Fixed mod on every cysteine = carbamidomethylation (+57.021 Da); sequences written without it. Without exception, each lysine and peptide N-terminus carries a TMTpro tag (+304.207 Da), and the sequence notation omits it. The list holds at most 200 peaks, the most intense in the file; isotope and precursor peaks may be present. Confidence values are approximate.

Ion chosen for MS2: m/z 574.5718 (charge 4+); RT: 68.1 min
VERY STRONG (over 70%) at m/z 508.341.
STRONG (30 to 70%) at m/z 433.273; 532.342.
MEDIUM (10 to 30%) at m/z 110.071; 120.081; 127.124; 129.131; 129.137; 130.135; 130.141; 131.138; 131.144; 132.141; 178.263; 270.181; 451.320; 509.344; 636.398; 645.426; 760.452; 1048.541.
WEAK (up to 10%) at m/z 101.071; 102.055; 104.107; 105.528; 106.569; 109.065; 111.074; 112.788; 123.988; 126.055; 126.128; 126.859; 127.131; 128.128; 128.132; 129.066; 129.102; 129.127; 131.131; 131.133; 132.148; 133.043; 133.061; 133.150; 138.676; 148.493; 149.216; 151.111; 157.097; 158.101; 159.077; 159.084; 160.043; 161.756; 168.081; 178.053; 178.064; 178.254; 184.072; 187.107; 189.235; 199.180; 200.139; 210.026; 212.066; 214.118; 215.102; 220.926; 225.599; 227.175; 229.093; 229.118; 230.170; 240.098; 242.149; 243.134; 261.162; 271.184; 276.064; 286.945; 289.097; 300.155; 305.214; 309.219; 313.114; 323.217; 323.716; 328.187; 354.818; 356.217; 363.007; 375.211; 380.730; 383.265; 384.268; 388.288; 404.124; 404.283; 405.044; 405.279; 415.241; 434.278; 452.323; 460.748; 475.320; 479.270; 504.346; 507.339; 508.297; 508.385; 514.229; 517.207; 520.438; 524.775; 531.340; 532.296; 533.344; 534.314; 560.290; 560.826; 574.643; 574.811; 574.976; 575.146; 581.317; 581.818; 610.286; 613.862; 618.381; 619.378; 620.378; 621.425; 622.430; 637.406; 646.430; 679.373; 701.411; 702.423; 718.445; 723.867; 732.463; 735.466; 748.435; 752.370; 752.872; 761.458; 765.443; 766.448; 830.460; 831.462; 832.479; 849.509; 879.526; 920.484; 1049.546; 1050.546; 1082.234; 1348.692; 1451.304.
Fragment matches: 508.34 is y2, 532.34 is b2, 433.27 is b1, 645.43 is b3, 509.34 is y2 isotope, 451.32 is y1, 760.45 is b4, 130.14 is reporter, 129.14 is reporter, 130.14 is reporter, 131.14 is reporter, 129.13 is reporter, 132.14 is reporter, 127.12 is reporter, 131.14 is reporter, 1048.54 is b6, 132.15 is reporter, 533.34 is b2 isotope, 126.13 is reporter, 289.10 is internal CQ, 127.13 is reporter, 761.46 is b4 isotope, 128.13 is reporter, 404.12 is internal DCQ, 504.35 is a2, 646.43 is b3 isotope, 621.43 is y3, 1049.55 is b6 isotope, 452.32 is y1 isotope, 300.16 is internal LAD, 920.48 is b5, 305.21 is cleaved tag, 276.06 is internal DC, 229.12 is internal ID, 735.47 is y4, 133.04 is immonium C(cam), 832.48 is y5-NH3, 187.11 is internal DV-CO, 434.28 is b1 isotope, 732.46 is a4, 101.07 is immonium Q, 849.51 is y5, 229.09 is internal NN, 517.21 is internal IDCQ, 214.12 is internal VN, 405.28 is a1, 328.19 is internal VID, 215.10 is internal DV, 1050.55 is b6 2nd isotope, 718.45 is y4-NH3, 622.43 is y3 isotope, 242.15 is internal QL, 131.13 is reporter, 128.13 is reporter, 129.13 is reporter, 133.15 is reporter, 131.13 is reporter
First choice: QVIDCQLADVNNLGK (prob. 99%)
Modified residues: only the fixed ones
Elemental formula: C86[13C]14H169N23[15N]4O31S
Monoisotopic mass: 2294.2550 Da
Precursor mass error: +1.4 ppm
Matched intensity: 61%
Bonds covered: 11 of 14
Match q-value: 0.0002
Organism: Mus musculus
Residues the ladder does not order: L7-V10

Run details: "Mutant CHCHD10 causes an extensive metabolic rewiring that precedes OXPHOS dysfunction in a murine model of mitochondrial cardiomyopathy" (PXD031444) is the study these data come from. The sample was sourced from Mus musculus. Experimental condition: material: heart. Digested with trypsin. Setup: Orbitrap Fusion Lumos, HCD.